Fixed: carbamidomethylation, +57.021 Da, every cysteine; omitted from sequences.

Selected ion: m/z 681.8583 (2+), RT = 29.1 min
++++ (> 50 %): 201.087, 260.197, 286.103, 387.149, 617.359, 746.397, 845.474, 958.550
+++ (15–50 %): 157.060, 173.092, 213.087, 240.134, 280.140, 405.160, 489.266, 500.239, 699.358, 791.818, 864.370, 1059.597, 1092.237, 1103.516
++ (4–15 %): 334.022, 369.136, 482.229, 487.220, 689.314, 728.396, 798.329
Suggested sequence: SSETLVEKNDLK (firm)
Precursor mass error: -1.3 ppm | Share of listed intensity explained: 62% | Bonds covered: 7 of 11 | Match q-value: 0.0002 | Specificity: one end was not made by the enzyme | Residues whose order the peaks leave open: S1-E3, N9-D10, L11-K12
Ions assigned:
* 157.060 = b2-H2O
* 260.197 = y2
* 286.103 = b3-H2O
* 387.149 = b4-H2O
* 405.160 = b4
* 489.266 = y4
* 500.239 = b5-H2O
* 617.359 = y5
* 728.396 = y6-H2O
* 746.397 = y6
* 845.474 = y7
* 958.550 = y8
* 1059.597 = y9
* 1103.516 = b10

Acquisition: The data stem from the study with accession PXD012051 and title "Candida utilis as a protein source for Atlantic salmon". The sample originates from Salmo salar. Conditions of this sample: material: blood plasma. Protein digestion was performed with trypsin. Which instrument? Q Exactive.